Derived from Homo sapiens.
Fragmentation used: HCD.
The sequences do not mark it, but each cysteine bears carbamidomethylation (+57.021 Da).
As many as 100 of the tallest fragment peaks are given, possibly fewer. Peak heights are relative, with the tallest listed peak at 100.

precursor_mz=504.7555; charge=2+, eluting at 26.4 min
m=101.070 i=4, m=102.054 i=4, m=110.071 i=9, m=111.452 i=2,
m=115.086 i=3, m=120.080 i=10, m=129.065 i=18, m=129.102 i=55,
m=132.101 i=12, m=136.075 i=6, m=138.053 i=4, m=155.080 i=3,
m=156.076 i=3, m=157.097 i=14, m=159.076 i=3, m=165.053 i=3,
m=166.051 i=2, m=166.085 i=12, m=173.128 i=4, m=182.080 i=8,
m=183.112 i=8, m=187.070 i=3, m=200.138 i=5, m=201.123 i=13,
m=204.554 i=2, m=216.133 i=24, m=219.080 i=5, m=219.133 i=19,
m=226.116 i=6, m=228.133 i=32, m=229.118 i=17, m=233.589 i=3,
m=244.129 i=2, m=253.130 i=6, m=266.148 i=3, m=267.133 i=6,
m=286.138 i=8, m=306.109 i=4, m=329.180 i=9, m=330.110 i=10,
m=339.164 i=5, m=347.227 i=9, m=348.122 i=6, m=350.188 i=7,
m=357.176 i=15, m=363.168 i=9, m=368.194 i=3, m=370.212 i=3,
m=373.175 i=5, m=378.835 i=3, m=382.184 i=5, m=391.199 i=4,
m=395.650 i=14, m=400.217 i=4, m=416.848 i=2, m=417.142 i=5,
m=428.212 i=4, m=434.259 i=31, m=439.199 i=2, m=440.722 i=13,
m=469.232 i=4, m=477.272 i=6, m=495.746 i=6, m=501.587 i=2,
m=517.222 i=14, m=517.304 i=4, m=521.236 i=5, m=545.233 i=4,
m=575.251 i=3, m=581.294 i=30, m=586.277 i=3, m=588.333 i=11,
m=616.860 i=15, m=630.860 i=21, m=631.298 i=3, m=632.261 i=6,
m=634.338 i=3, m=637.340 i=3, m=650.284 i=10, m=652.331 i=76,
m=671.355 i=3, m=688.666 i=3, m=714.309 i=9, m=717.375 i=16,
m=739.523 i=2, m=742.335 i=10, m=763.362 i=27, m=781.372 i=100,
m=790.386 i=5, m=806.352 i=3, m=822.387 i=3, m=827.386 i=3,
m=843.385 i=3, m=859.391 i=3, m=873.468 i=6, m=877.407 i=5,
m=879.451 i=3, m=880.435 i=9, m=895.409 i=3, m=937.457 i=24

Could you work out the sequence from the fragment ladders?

In neutral form, the 2+ precursor at m/z 504.7555 has a mass of 1007.496 Da.

Reading from the C-terminal end, the y series starts at water plus a proton (19.018):
y1 132.101: +113.083 = L/I
y2 219.133: +87.032 = S
y3 347.227: +128.094 = K
y4 434.259: +87.032 = S
y5 581.294: +147.035 = M(+15.99)
y6 652.331: +71.037 = A
y7 781.372: +129.041 = E
y8 880.435: +99.063 = V
y9 937.457: +57.022 = G
The last y ion falls 71.05 short of MH+, which corresponds to A

b series, N-terminal end first, starting from the mass of a proton (1.007):
b? 129.065: +128.058 = a mass that would fit Q, or A + G
b? 228.133: +99.068 = V
b? 357.176: +129.043 = E
b? 428.212: +71.036 = A
b? 575.251: +147.039 = M(+15.99)
b? 877.407: +302.156 = an open gap
Interval from the last b ion to the full peptide (MH+ less H2O): 113.09 = L/I

Sequence matched: AGVEAM(ox)SKSL (theoretical mass 1007.496 Da). Caveat: nothing in these steps tells L from I.

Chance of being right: 0.99
Marked peaks: [(781.372, "y(7)"), (652.331, "y(6)"), (129.102, "int GV-CO"), (228.133, "b(3)"), (434.259, "y(4)"), (581.294, "y(5)"), (763.362, "y(7)-H2O"), (216.133, "int SK"), (937.457, "y(9)"), (219.133, "y(2)"), (129.065, "b(2)"), (229.118, "int VE"), (717.375, "y(7)-CH4SO"), (357.176, "b(4)"), (157.097, "int GV"), (201.123, "y(2)-H2O"), (440.722, "y(8)²⁺"), (132.101, "y(1)"), (588.333, "y(6)-CH4SO"), (330.110, "int EAM(ox)-H2O"), (347.227, "y(3)"), (329.180, "a(4)"), (363.168, "int M(ox)SK"), (880.435, "y(8)"), (286.138, "int GVE"), (348.122, "int EAM(ox)"), (495.746, "prec-H2O²⁺"), (873.468, "y(9)-CH4SO"), (200.138, "a(3)"), (877.407, "b(9)"), (382.184, "y(7)-H2O²⁺"), (219.080, "int AM(ox)"), (339.164, "b(4)-H2O"), (428.212, "b(5)"), (101.070, "a(2)"), (469.232, "y(9)²⁺"), (400.217, "a(5)"), (102.054, "Imm-E"), (306.109, "int AM(ox)S"), (575.251, "b(6)"), (859.391, "b(9)-H2O")]